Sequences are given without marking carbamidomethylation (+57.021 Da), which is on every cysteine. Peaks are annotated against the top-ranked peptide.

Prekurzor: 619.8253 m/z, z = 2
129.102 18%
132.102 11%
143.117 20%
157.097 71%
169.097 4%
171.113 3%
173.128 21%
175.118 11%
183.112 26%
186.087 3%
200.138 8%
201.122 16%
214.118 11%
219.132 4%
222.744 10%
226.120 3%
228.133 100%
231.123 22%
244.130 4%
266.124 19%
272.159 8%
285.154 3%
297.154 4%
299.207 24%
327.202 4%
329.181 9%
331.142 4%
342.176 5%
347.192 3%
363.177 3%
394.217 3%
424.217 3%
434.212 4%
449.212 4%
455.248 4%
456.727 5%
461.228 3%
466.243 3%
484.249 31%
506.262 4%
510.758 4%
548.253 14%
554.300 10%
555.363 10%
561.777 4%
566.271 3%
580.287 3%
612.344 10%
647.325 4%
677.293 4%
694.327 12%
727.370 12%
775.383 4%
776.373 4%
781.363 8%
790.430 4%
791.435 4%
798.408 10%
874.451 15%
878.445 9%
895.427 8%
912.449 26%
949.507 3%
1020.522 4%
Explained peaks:
228.13	b3
157.10	b2
484.25	y4
912.45	y8
299.21	a4
143.12	int(AV-28)
266.12	int(HQ)
129.10	a2
201.12	y2-18
874.45	b9-18
727.37	y6
132.10	y1
214.12	int(VN)
798.41	y7
612.34	y5
329.18	y3-18
895.43	y8-17
200.14	a3
342.18	int(GAVN)
456.73	y8(2+)
506.26	y9(2+)
561.78	y11-17(2+)
510.76	b10(2+)
327.20	b4
1020.52	b10
219.13	y2
244.13	int(DK)
347.19	y3
424.22	b5-17
186.09	int(NA)
285.15	int(AVN)
466.24	y4-18
394.22	int(KHQ)
171.11	int(AV)
Rank 1: VGAVNADKHQSL
Match probability: 99%
Other contenders: n/a
Modifications: none; Elemental formula: C52H87N17O18; Mass error: -4.4 ppm; Explained intensity: 68%; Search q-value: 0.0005; From protein: Protein disulfide-isomerase A6 (Pdia6, Q922R8); Residues: 78-89; Taxon: Mus musculus; Observed mass: 1237.636 Da; Termini: one end was not made by the enzyme

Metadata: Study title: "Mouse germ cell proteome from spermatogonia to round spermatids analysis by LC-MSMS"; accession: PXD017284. The sample is from Mus musculus. Sample details: material: male germ cells; fraction: fraction 5. Protein digestion was performed with trypsin. Run on Q Exactive HF, fragmented with HCD.